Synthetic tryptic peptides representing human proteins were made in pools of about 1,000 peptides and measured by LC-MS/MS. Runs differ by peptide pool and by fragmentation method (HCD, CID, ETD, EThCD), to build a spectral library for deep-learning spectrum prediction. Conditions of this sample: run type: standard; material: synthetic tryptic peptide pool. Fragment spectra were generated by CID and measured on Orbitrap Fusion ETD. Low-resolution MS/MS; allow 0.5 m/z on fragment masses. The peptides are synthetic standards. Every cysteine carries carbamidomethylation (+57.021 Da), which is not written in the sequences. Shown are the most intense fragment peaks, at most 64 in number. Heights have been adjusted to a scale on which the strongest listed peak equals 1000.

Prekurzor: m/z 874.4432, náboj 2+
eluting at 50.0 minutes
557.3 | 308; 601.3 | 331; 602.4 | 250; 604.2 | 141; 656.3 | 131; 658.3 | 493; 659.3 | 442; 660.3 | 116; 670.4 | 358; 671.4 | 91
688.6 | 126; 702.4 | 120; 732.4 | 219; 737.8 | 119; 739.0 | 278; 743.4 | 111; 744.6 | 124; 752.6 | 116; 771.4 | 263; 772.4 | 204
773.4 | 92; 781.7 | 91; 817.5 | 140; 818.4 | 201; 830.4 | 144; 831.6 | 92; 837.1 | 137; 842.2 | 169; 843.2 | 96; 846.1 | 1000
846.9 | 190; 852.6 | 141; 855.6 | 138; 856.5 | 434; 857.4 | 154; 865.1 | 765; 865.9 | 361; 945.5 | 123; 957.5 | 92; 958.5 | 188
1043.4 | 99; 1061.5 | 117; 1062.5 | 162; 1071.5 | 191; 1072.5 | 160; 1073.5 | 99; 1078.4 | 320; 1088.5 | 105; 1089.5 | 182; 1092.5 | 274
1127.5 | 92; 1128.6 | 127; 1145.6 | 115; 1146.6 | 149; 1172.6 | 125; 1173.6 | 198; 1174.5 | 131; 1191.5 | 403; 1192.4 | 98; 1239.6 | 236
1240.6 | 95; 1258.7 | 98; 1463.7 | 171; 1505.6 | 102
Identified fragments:
| m/z | ion |
|---|---|
| 557.3 | y5 |
| 656.3 | b6 |
| 670.4 | y6 |
| 671.4 | y6 isotope |
| 732.4 | y12(2+) |
| 817.5 | y14(2+) |
| 865.1 | precursor-18(2+) |
| 945.5 | y8 |
| 1061.5 | b9-17 |
| 1078.4 | b9 |
| 1092.5 | y9 |
| 1173.6 | b10-18 |
| 1174.5 | b10-18 isotope |
| 1191.5 | b10 |
| 1192.4 | b10 isotope |
| 1239.6 | y10 |
| 1240.6 | y10 isotope |
| 1463.7 | y12 |
Assignment: NAVSHFFCDIPSLLK
Match confidence: near certain
Modified residues: only the fixed ones
Calculated mass: 1746.8763 Da
Precursor mass error: -2.6 ppm
Cleavages seen: 7 of 14
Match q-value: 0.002
Order not shown by the fragments: A2-V3, S4-H5, C8-D9, P11-K15